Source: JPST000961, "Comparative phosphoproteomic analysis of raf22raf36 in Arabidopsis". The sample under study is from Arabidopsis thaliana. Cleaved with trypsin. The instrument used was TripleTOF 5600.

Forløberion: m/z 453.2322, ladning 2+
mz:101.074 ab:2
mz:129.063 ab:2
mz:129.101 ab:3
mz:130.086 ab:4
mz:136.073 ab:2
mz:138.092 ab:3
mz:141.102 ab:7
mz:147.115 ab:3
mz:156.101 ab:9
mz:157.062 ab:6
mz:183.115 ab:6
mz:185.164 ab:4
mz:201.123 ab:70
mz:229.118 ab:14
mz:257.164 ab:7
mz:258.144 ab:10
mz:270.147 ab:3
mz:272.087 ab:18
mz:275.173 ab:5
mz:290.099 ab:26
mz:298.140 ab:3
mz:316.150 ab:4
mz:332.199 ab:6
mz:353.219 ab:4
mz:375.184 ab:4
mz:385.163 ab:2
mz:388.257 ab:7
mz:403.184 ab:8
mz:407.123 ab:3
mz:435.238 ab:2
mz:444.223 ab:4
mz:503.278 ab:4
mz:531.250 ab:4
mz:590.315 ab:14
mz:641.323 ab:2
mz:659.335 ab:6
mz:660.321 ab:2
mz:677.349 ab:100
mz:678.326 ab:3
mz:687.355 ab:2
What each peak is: 147.12 y1, 275.17 y2, 388.26 y3, 503.28 y4, 590.32 y5, 677.35 y6, 229.12 b2, 316.15 b3, 403.18 b4, 130.09 y1-NH3, 257.16 y2-H2O, 258.14 y2-NH3, 659.34 y6-H2O, 660.32 y6-NH3, 298.14 b3-H2O, 201.12 a2, 444.22 parent-H2O²⁺, 272.09 int(SSD-H2O), 290.10 int(SSD)
ID: DLSSDLQK
Posterior probability: 0.99
PTMs: none; Molecular formula: C37H64N10O16; Precursor error: -0.4 ppm; Matched intensity: 79%; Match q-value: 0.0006; Observed mass: 904.450 Da; Order not shown by the fragments: D1-L2